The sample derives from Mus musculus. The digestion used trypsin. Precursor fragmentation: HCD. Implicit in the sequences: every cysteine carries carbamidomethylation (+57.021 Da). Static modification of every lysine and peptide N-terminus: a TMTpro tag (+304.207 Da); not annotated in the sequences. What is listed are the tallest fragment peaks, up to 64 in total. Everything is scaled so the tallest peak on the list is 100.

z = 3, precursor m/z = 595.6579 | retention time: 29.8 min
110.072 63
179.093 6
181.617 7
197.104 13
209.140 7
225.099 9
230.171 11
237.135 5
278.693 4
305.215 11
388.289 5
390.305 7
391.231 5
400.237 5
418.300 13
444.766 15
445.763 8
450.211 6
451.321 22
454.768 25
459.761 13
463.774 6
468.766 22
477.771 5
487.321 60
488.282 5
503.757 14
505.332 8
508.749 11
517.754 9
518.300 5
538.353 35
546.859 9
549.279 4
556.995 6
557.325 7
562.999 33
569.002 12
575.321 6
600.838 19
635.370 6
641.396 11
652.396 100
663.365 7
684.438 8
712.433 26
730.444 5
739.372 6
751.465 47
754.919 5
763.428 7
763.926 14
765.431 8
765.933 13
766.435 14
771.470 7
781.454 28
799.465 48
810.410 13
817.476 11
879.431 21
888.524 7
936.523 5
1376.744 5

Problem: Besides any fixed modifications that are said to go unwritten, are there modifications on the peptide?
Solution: Yes, record phosphorylation on S2.

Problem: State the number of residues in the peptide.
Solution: A total of 11 residues.

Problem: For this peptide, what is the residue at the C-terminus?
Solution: K, that is, lysine.

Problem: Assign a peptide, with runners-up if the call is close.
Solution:
1. IS[Phospho]PGASHVNSK, confident

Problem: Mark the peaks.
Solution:
m/z 451.321: y1
m/z 538.353: y2
m/z 652.396: y3
m/z 751.465: y4
m/z 888.524: y5
m/z 444.766: y5 2+
m/z 488.282: y6 2+
m/z 600.838: y9 2+
m/z 418.300: b1
m/z 739.372: b4
m/z 810.410: b5
m/z 517.754: b7 2+
m/z 635.370: y3-NH3
m/z 487.321: b2-H3PO4
m/z 641.396: b4-H3PO4
m/z 712.433: b5-H3PO4
m/z 799.465: b6-H3PO4
m/z 879.431: b6-H2O
m/z 936.523: b7-H3PO4
m/z 468.766: b7-H3PO4 2+
m/z 508.749: b7-H2O 2+
m/z 518.300: b8-H3PO4 2+
m/z 575.321: b9-H3PO4 2+
m/z 390.305: a1
m/z 562.999: p-H3PO4 3+
m/z 197.104: int. SH-CO
m/z 209.140: int. HV-CO
m/z 225.099: int. SH
m/z 237.135: int. HV
m/z 450.211: int. PGASH
m/z 549.279: int. PGASHV
m/z 110.072: H immonium
m/z 305.215: intact tag